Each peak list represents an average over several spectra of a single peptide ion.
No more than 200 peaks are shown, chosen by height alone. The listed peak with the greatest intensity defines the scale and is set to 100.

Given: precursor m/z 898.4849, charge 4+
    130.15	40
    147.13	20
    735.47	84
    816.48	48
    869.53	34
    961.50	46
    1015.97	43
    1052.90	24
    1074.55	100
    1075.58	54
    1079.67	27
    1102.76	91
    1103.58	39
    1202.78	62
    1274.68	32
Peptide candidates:
  VNDAEKLVTIGGHVLREGEWLSLNGSTGEVILGK (possible, 60%)
Ion assignments:
- 147.13: y1
- 816.48: y8
- 1074.55: y11
- 1274.68: y13
- 1079.67: y20^2+
- 869.53: b8
- 1102.76: b20^2+
- 735.47: b20^3+
- 1202.78: b22^2+
- 1075.58: y11 M+1

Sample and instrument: Sample source (organism): Zea mays. Ion dissociation was performed by HCD. Low-resolution MS/MS; allow 0.5 m/z on fragment masses.